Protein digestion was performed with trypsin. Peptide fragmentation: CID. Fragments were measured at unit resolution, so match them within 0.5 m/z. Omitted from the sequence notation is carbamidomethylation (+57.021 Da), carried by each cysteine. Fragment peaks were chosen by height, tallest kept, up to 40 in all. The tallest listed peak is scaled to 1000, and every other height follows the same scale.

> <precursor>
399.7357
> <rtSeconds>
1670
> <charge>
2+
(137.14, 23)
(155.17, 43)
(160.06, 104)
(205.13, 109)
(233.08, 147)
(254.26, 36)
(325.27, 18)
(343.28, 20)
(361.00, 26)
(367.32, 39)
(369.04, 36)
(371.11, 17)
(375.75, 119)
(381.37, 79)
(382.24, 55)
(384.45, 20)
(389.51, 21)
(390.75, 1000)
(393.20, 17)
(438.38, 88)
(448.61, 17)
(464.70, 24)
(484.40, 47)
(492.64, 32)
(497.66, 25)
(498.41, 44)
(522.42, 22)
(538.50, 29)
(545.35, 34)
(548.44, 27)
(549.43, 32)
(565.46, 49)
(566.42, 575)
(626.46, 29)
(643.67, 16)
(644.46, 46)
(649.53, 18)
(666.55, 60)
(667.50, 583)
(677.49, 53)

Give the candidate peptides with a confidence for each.
MTQALVK[Label:13C(6)15N(2)]
Assignment confidence: very strong

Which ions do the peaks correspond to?
155.17	y1
254.26	y2
367.32	y3
438.38	y4
566.42	y5
667.50	y6
233.08	b2
545.35	b5
644.46	b6
137.14	y1-H2O
548.44	y5-H2O
549.43	y5-NH3
343.28	b3-H2O
626.46	b6-H2O
205.13	a2
390.75	precursor-H2O^2